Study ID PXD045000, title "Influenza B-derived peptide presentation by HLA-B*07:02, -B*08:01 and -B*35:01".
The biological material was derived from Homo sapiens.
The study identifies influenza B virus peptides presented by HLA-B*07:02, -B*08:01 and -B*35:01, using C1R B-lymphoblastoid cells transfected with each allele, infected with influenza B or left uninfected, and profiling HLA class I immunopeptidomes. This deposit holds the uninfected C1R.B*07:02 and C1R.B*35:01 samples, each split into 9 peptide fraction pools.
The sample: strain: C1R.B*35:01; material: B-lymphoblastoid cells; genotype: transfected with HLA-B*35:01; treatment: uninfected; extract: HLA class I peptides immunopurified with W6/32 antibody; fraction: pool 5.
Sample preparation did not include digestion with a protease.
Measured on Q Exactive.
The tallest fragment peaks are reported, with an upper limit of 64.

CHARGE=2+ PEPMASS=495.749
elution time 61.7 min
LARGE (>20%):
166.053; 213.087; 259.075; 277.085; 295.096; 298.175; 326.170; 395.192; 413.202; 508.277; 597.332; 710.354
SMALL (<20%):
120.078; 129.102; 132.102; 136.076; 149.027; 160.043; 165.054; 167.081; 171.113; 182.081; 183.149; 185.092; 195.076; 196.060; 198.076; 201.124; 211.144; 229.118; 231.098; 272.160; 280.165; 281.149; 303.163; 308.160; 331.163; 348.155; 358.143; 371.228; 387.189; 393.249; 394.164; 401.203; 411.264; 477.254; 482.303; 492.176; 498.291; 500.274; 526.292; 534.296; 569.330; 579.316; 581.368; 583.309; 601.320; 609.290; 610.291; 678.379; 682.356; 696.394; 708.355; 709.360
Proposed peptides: {"DPISLAVEM[Oxidation]": "99%"}
Calculated monoisotopic mass: 989.4739 Da | Share of listed intensity explained: 63% | Cleavages seen: 7 of 8 | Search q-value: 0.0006 | Measured neutral mass: 989.483 Da | Stretches of unproven order: D1-P2
Labelled peaks: 166.053 -> y(1); 277.085 -> y(2)-18; 213.087 -> b(2); 508.277 -> b(5)-18; 395.192 -> b(4)-18; 295.096 -> y(2); 413.202 -> b(4); 298.175 -> a(3); 326.170 -> b(3); 272.160 -> int. SLA; 183.149 -> int. PI-28; 696.394 -> b(7); 185.092 -> a(2); 579.316 -> b(6)-18; 195.076 -> b(2)-18; 526.292 -> b(5); 211.144 -> int. PI; 201.124 -> int. IS; 308.160 -> b(3)-18; 601.320 -> y(6)-64; 371.228 -> int. SLAV; 394.164 -> y(3); 229.118 -> int. VE; 498.291 -> a(5); 401.203 -> y(4)-64; 231.098 -> y(2)-64; 678.379 -> b(7)-18; 171.113 -> int. AV; 581.368 -> int. PISLAV